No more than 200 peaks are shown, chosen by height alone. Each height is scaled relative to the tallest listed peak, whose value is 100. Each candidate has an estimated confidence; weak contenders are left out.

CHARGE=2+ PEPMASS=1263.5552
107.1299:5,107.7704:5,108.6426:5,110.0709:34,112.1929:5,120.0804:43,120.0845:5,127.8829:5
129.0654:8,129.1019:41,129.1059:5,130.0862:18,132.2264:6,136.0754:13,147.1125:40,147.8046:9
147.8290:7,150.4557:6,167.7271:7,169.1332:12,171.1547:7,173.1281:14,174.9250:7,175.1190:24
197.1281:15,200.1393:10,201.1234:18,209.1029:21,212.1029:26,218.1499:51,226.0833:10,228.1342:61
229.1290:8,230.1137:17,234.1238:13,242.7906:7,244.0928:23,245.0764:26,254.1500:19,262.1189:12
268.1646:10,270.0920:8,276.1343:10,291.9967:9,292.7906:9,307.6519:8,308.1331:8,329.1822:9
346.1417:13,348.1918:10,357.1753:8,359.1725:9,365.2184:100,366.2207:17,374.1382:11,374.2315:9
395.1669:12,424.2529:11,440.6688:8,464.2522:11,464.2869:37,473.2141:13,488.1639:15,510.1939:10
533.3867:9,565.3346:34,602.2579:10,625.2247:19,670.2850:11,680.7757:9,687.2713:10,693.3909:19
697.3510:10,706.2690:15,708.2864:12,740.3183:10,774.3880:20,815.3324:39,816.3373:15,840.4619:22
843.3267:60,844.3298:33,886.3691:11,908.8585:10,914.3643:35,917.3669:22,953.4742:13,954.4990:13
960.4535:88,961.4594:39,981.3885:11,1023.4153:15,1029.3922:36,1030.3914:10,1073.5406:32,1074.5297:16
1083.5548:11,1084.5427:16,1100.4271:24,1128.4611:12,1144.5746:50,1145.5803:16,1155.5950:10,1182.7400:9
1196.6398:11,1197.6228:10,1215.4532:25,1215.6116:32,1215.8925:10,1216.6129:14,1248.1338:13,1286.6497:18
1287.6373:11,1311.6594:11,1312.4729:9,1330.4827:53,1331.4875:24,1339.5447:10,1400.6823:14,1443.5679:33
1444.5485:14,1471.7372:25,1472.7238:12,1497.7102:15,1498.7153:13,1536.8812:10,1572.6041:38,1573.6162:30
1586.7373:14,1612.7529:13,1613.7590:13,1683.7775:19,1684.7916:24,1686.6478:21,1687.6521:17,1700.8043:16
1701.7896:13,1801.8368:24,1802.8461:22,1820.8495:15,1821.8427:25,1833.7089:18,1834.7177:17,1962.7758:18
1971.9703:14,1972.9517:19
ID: GADEDFAHADADDLENFQTVFAK (0.99)
PTMs: none
Calculated mass: 2525.0983 Da
Error: -1.0 ppm
Intensity explained: 56%
Measured neutral mass: 2525.096 Da
Peaks accounted for: y3 = 365.2184 | b8 = 843.3267 | b13 = 1330.4827 | y2 = 218.1499 | imm(F) = 120.0804 | y1-H2O = 129.1019 | y1 = 147.1125 | a8 = 815.3324 | b15 = 1572.6041 | y4 = 464.2869 | b10 = 1029.3922 | b9 = 914.3643 | y5 = 565.3346 | imm(H) = 110.0709 | b8 iso1 = 844.3298 | b14 = 1443.5679 | b15 iso1 = 1573.6162 | DE internal = 245.0764 | QT-H2O internal = 212.1029 | y16 iso1 = 1821.8427 | b12 = 1215.4532 | b11 = 1100.4271 | b13 iso1 = 1331.4875 | y15 iso1 = 1684.7916 | b3 = 244.0928 | y7 = 840.4619 | b17++ = 917.3669 | AH internal = 209.1029 | b16 = 1686.6478 | y15 = 1683.7775 | y6 = 693.3909 | y1-NH3 = 130.0862 | y2-NH3 = 201.1234 | b17 = 1833.7089 | b16 iso1 = 1687.6521 | b17 iso1 = 1834.7177 | QT internal = 230.1137 | y3 iso1 = 366.2207 | b7 = 706.2690 | b19-NH3++ = 1023.4153 | y13 = 1497.7102 | y16 = 1820.8495 | b5 = 488.1639 | a8 iso1 = 816.3373 | y14 = 1612.7529 | y13 iso1 = 1498.7153 | y8 = 954.4990 | y14 iso1 = 1613.7590 | NF-CO internal = 234.1238 | NF internal = 262.1189 | AHAD internal = 395.1669 | y10 = 1196.6398 | a9 = 886.3691 | y11 = 1311.6594 | b18++ = 981.3885 | y9 = 1083.5548 | FQ internal = 276.1343 | b17-NH3++ = 908.8585 | b10 iso1 = 1030.3914 | y3-NH3 = 348.1918 | y2-H2O = 200.1393 | b3-H2O = 226.0833 | b13-H2O = 1312.4729 | QTV internal = 329.1822 | LEN internal = 357.1753 | b2 = 129.0654

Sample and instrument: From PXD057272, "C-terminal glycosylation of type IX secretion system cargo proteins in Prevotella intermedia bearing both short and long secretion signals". The sample was prepared from Prevotella intermedia ATCC 25611 = DSM 20706. The sample: strain: ATCC 25611; medium: brain-heart infusion and tryptic soy broth with hemin, vitamin K and cysteine; time: 24 h growth. The protein sample was treated with trypsin for digestion. Data were collected on Orbitrap Fusion Lumos.